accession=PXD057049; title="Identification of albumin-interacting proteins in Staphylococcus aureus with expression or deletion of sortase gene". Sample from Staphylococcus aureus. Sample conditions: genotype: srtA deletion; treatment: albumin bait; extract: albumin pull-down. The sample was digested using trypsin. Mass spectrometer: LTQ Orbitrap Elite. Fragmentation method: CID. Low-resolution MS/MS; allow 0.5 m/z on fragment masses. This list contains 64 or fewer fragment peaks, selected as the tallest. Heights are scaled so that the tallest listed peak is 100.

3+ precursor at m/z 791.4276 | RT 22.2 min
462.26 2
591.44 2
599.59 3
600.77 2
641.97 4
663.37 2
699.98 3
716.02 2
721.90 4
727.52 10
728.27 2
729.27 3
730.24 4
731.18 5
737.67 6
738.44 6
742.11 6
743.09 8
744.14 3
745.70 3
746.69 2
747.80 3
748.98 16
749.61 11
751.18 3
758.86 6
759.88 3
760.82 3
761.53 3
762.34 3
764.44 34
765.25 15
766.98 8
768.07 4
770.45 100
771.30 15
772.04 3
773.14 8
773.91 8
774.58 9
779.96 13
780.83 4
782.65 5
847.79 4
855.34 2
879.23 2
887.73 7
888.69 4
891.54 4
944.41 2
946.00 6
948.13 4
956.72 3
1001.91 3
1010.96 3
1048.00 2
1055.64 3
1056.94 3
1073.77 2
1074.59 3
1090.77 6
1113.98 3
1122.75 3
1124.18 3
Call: KPM(+15.99)ILPVIM(+15.99)KVNEQKESNNK - fairly confident
Modified residues: oxidation on M3 and oxidation on M9
Calculated mass: 2371.2603 Da
Precursor mass error: +0.3 ppm
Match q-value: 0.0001
Protein: Ribonuclease J 1 (rnj1, Q99V09)
Taxon: Staphylococcus aureus
Order not fixed by the main ion series: P2-M9, K10-E16, S17-K20
Ions assigned:
| m/z | ion |
|---|---|
| 462.26 | y4 |
| 748.98 | y19+++ |
| 1055.64 | b9 |
| 743.09 | b19+++ or y19-H2O+++ |